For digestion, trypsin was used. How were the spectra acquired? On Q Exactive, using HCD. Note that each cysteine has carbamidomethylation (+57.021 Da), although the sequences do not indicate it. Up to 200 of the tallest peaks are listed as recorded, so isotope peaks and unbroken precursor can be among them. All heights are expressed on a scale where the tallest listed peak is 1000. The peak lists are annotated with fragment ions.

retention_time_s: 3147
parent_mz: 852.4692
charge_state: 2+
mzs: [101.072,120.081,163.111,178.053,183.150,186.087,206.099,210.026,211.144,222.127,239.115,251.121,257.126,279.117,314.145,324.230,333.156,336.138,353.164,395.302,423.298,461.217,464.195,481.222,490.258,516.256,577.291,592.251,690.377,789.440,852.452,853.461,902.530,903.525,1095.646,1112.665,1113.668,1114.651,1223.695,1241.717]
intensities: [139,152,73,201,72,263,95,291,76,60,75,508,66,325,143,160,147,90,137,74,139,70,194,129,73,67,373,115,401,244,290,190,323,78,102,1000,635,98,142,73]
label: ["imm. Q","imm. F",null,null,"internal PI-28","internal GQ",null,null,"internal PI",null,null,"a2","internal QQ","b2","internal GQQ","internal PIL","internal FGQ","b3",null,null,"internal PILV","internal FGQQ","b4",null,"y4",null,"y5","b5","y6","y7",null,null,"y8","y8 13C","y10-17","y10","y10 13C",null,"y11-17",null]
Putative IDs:
1) MFGQQPILVLSQNTK: 0.90
Modifications: none; Chemical formula: C76H126N20O22S; Error: +9.5 ppm; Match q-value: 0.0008